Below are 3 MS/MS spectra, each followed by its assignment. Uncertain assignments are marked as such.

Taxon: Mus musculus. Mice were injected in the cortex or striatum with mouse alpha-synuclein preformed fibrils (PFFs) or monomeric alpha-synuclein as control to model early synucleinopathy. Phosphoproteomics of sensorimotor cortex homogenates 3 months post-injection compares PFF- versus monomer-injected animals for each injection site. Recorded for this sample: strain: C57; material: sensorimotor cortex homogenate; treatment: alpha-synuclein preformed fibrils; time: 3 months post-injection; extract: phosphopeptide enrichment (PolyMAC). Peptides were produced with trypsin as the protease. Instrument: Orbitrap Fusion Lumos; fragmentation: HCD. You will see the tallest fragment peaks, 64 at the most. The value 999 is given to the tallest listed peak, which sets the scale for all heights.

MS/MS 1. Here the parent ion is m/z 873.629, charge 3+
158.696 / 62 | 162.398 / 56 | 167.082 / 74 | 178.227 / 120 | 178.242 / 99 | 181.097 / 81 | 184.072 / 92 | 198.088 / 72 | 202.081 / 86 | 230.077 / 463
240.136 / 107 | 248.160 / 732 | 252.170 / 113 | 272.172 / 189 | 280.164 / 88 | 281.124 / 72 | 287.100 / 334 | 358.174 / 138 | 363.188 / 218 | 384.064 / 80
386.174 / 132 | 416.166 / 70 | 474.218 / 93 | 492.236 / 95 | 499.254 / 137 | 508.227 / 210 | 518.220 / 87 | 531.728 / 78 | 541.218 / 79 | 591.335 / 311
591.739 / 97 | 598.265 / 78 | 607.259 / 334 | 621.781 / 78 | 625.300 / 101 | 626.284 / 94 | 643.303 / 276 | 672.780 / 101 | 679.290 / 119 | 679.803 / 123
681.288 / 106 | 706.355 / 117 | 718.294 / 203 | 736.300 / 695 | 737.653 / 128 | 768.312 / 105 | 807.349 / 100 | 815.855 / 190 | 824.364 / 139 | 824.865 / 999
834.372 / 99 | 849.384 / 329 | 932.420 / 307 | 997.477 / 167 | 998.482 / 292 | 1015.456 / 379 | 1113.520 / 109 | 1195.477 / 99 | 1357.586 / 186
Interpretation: NDGVKES[+79.9663]S[+79.9663]ES[+79.9663]TNTT[+79.9663]IEDEDTK, probability 0.10 / NDGVKESS[+79.9663]ES[+79.9663]T[+79.9663]NTT[+79.9663]IEDEDTK, probability 0.10 / NDGVKES[+79.9663]SES[+79.9663]T[+79.9663]NTT[+79.9663]IEDEDTK, probability 0.10 / NDGVKES[+79.9663]S[+79.9663]EST[+79.9663]NTT[+79.9663]IEDEDTK, probability 0.10
The peaks do not settle the modification site.
Peak assignments (first sequence):
| m/z | ion |
|---|---|
| 202.08 | a2 |
| 230.08 | b2 |
| 248.16 | y2 |
| 287.10 | b3 |
| 363.19 | y3 |
| 474.22 | y4-H2O |
| 492.24 | y4 |
| 607.26 | y5 |
| 625.30 | b6-H2O |
| 626.28 | b6-NH3 |
| 643.30 | b6 |
| 718.29 | y6-H2O |
| 736.30 | y6 |
| 849.38 | y7 |
| 932.42 | y8-H3PO4 |

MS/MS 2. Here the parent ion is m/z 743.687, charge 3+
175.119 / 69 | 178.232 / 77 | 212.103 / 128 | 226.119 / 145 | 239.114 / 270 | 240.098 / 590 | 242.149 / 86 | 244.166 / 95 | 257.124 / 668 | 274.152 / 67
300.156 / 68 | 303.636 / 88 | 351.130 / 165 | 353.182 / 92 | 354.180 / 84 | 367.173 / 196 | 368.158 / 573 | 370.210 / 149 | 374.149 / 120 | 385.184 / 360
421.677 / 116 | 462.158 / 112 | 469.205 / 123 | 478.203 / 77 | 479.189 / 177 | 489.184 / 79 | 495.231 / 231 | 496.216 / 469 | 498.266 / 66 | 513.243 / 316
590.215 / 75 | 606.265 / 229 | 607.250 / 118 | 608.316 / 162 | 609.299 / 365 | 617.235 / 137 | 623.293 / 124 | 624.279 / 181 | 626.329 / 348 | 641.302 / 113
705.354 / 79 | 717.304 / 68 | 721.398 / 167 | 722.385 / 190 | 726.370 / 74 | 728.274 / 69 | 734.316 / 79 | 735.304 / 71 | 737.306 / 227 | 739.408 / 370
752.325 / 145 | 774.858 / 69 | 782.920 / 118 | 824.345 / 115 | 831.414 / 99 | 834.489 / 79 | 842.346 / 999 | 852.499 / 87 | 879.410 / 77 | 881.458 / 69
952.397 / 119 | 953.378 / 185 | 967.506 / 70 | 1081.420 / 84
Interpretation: QQQQQQQQQQQQEAWLSS, probability 0.60
Peak assignments:
| m/z | ion |
|---|---|
| 239.11 | b2-H2O |
| 240.10 | b2-NH3 |
| 257.12 | b2 |
| 367.17 | b3-H2O |
| 368.16 | b3-NH3 |
| 385.18 | b3 |
| 495.23 | b4-H2O |
| 496.22 | b4-NH3 |
| 513.24 | b4 |
| 623.29 | b5-H2O |
| 624.28 | b5-NH3 |
| 641.30 | b5 |
| 752.33 | b6-NH3 |
| 879.41 | b7-H2O |

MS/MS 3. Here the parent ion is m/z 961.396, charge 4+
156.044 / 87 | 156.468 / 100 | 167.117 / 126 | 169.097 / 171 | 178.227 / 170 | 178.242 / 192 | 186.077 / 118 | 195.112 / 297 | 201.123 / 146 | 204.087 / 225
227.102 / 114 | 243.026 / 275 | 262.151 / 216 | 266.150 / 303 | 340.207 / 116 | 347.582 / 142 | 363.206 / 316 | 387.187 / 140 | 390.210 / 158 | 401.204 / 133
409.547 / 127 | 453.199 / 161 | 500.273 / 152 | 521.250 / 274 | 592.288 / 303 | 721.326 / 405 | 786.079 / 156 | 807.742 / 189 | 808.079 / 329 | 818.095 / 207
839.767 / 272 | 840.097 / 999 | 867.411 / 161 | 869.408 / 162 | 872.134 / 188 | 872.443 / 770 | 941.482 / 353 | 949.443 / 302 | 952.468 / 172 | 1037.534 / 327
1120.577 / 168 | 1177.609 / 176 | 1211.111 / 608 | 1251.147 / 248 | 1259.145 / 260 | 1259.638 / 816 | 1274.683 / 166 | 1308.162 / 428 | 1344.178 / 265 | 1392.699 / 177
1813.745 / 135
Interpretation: VTDALPEPEPAGAMAAS[+79.9663]EEGEEEEDEEDLEAMQSR via the M+1 peak, probability 0.90
Modifications: phosphorylation on S17
Intensity explained: 17%
Peak assignments:
| m/z | ion |
|---|---|
| 201.12 | b2 |
| 262.15 | y2 |
| 387.19 | b4 |
| 390.21 | y3 |
| 500.27 | b5 |
| 521.25 | y4 |
| 592.29 | y5 |
| 721.33 | y6 |
| 949.44 | y8 |
| 952.47 | b9 |